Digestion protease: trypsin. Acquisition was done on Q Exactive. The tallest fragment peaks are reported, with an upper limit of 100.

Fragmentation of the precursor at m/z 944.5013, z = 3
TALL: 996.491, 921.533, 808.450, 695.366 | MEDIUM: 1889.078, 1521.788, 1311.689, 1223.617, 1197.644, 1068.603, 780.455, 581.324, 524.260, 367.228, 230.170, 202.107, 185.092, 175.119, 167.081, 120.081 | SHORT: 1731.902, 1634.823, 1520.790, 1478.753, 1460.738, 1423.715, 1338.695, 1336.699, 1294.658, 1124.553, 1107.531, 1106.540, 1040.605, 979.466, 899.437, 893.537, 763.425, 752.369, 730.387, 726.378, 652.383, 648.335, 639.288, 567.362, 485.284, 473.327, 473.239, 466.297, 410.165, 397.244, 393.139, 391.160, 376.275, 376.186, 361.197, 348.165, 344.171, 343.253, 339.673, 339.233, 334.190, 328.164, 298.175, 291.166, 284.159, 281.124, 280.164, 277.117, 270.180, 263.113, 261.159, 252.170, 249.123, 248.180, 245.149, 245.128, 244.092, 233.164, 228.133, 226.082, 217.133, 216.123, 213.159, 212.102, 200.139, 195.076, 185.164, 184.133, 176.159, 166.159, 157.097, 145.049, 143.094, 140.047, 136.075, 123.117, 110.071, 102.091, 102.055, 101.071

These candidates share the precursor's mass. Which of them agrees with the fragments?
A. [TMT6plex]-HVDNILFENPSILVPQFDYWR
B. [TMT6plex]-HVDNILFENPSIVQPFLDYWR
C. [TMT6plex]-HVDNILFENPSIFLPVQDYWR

[TMT6plex]-HVDNILFENPSIVQPFLDYWR (B).

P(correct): 90%
Peak identities: 175.119 y1 | 361.197 y2 | 524.260 y3 | 639.288 y4 | 752.369 y5 | 899.437 y6 | 996.491 y7 | 1124.553 y8 | 1223.617 y9 | 1336.699 y10 | 1520.790 y12 | 1634.823 y13 | 367.228 b1 | 466.297 b2 | 581.324 b3 | 291.166 b3^2 | 695.366 b4 | 808.450 b5 | 921.533 b6 | 1068.603 b7 | 1197.644 b8 | 1311.689 b9 | 344.171 y2-NH3 | 979.466 y7-NH3 | 1106.540 y8-H2O | 1107.531 y8-NH3 | 339.673 b4-NH3^2 | 1294.658 b9-NH3 | 1478.753 b11-NH3 | 339.233 a1 | 780.455 a5 | 893.537 a6 | 1040.605 a7 | 157.097 int. PS-CO | 167.081 int. PS-H2O | 185.092 int. PS | 185.164 int. IV-CO | 200.139 int. NI-CO | 212.102 int. NP | 213.159 int. IV | 217.133 int. PF-CO | 226.082 int. EN-H2O | 228.133 int. NI | 233.164 int. LF-CO | 244.092 int. EN | 245.128 int. PF | 249.123 int. FE-CO | 261.159 int. LF | 277.117 int. FE | 280.164 int. PSI-H2O | 298.175 int. PSI | 376.186 int. FLD | 391.160 int. FEN | 397.244 int. PSIV | 473.239 int. PFLD | 101.071 imm. Q | 102.055 imm. E | 110.071 imm. H | 120.081 imm. F | 136.075 imm. Y | 230.170 cleaved tag